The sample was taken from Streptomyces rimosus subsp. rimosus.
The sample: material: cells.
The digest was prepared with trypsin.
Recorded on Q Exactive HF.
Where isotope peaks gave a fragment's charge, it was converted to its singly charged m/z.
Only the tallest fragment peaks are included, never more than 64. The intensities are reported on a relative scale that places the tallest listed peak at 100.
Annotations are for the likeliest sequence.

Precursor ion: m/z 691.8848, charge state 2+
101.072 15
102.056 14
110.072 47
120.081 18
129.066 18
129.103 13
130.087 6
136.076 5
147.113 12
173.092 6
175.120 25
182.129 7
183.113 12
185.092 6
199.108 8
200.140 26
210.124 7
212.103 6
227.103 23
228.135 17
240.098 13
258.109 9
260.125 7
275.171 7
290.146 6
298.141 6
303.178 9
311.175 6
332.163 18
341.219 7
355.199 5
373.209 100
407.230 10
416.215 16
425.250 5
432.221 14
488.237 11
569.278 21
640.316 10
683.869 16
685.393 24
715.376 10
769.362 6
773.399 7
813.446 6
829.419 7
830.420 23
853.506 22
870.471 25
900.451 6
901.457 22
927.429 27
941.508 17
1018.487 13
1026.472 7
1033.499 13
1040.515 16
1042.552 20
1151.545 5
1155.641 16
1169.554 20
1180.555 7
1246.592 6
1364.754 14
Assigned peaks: 147.113 y1+ +K, 275.171 y3+ +AG, 685.393 y7+, 813.446 y9+ +GA, 407.230 y9++, 870.471 y10+ +G, 941.508 y11+ +A, 1042.552 y12+ +T, 1155.641 y13+ +L, 228.135 b2+ +QV, 341.219 b3+ +L, 129.103 y1-H2O+, 130.087 y1-NH3+, 210.124 b2-H2O+, 101.072 a1+, 200.140 a2+, 298.141 internal APE, 102.056 immonium E
Top hit: QVLTAGGAPEALAGK (high)
PTMs: none | Elemental formula: C60H103N17O20 | Theoretical neutral mass: 1381.7565 Da | Precursor error: -1.1 ppm | Matched intensity: 27% | Bond coverage: 8 of 14 | Protein's organism: Streptomyces rimosus | Order taken from the database: Q1-V2, G7-A8, P9-L12, A13-G14